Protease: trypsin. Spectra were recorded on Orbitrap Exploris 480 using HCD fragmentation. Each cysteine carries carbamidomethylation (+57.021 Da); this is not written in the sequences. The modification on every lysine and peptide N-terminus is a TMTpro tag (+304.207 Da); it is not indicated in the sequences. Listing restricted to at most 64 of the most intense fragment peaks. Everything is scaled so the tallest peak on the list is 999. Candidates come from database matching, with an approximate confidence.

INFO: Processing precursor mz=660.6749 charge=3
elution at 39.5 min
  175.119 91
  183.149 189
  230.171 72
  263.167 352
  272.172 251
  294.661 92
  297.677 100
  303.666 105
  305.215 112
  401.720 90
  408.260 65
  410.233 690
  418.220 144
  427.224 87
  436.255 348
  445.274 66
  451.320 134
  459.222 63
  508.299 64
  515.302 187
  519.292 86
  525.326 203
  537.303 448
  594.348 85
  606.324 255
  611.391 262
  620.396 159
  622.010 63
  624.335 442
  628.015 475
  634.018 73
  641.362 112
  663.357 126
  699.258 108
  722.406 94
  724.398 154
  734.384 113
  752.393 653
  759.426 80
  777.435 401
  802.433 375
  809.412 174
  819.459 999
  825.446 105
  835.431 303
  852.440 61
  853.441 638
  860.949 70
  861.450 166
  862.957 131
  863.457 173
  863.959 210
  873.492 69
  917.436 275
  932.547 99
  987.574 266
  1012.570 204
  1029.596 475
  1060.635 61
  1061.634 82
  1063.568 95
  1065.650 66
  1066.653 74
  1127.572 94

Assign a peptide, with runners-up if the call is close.
MTSQTPLPQS[+79.9663]PRPR [near certain, 99%]

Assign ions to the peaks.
{"819.459": "y7-H3PO4", "410.233": "y7-H3PO4++", "752.393": "b4", "853.441": "b5", "1029.596": "y9-H3PO4", "628.015": "p-H3PO4+++", "537.303": "b2", "624.335": "b3", "263.167": "y4++", "436.255": "b1", "835.431": "b5-H2O", "917.436": "y7", "606.324": "b3-H2O", "272.172": "y2", "525.326": "y4", "515.302": "y9-H3PO4++", "724.398": "a4", "734.384": "b4-H2O", "305.215": "tag ion", "825.446": "a5", "297.677": "y5-H3PO4++", "932.547": "y8-H3PO4", "1063.568": "b7", "1127.572": "y9", "722.406": "y6-H3PO4", "175.119": "y1", "519.292": "b2-H2O", "594.348": "y5-H3PO4", "408.260": "a1", "508.299": "y4-NH3", "459.222": "y7++"}

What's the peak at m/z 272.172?
The ion y2 accounts for m/z 272.172: the last 2 residues (PR), charge 1+.

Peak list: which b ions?
b1, b2, b3, b4, b5 and b7.